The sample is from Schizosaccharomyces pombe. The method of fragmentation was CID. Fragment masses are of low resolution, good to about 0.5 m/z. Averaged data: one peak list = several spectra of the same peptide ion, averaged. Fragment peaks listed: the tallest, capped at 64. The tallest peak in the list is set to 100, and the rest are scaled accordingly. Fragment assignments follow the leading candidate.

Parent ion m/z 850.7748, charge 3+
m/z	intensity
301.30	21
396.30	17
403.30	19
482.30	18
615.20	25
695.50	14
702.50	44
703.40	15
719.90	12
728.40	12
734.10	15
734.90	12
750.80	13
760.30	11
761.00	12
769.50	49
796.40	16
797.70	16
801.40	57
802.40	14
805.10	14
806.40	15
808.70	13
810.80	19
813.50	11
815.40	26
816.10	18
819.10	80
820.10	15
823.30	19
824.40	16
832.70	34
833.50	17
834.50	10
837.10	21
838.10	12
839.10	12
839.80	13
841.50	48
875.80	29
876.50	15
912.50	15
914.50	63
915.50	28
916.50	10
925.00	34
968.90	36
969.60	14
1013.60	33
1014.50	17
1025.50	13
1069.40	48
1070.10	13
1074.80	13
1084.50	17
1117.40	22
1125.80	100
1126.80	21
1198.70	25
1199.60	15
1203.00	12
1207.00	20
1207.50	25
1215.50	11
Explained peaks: b2 301.30, y5 403.30, y7 615.20, y8 702.50, y8 M+1 703.40, b6 728.40, b12²⁺ 734.10, b13²⁺ 769.50, y9 801.40, y9 M+1 802.40, a7 813.50, b14²⁺ 819.10, b7 841.50, b15²⁺ 875.80, y10 914.50, y10 M+1 915.50, b16²⁺ 925.00, y19²⁺ or b17²⁺ 968.90, y11 1013.60, y11 M+1 1014.50, y20²⁺ 1025.50, y21²⁺ 1069.40, b19²⁺ 1074.80, y22²⁺ 1125.80, y13 1198.70, y13 M+1 1199.60, y23²⁺ 1207.50
Plausible peptides:
  HYISLNIPNYHNAVIVSPDAGGAK (0.99)
PTMs: none | Matched intensity: 60% | Protein match: Ribose-phosphate pyrophosphokinase 5 (SPBC3D6.06c, P87171) | Protein's organism: Schizosaccharomyces pombe | Order not shown by the fragments: L5-N6, P8-H11, P18-D19, A20-K24